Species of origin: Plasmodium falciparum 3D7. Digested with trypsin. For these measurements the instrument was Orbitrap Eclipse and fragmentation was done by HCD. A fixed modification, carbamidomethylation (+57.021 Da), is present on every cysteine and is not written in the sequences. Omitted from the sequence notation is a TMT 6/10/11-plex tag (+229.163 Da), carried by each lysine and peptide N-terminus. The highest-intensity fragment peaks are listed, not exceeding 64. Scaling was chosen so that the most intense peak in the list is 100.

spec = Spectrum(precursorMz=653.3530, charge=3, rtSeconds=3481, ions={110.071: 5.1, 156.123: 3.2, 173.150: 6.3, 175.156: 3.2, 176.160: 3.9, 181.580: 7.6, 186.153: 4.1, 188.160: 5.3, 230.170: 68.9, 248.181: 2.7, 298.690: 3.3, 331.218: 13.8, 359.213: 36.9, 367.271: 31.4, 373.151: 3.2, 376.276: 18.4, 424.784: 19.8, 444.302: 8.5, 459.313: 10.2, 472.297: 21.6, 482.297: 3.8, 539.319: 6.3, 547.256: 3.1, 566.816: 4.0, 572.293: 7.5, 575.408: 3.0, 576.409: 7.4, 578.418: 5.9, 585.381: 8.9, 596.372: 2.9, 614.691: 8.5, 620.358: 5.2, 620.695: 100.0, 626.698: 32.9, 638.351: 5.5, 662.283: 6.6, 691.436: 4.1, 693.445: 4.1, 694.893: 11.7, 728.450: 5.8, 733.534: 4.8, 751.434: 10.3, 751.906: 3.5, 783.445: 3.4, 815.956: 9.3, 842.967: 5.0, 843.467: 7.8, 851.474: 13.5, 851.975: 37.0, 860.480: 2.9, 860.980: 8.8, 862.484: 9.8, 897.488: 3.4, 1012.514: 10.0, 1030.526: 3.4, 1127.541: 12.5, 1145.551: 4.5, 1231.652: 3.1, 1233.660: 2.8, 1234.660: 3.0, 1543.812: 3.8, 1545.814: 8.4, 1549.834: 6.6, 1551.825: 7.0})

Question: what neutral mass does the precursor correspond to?
First m/z − 1.00728, then × 3: 1957.037 Da.

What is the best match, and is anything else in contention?
EIIS[Phospho]ENDDKK
Match probability: 0.99

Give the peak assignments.
376.276  y1
733.534  y2
367.271  y2 2+
424.784  y3 2+
482.297  y4 2+
539.319  y5 2+
359.213  b1
472.297  b2
585.381  b3
638.351  y7-H3PO4 2+
694.893  y8-H3PO4 2+
751.434  y9-H3PO4 2+
783.445  b5-H3PO4
897.488  b6-H3PO4
1012.514  b7-H3PO4
1127.541  b8-H3PO4
331.218  a1
444.302  a2
620.695  precursor-H3PO4 3+
230.170  intact tag

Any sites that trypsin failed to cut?
1 missed, following K9.

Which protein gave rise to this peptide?
Uncharacterized protein (PF3D7_1451200, Q8IKW4), residues 164 to 173.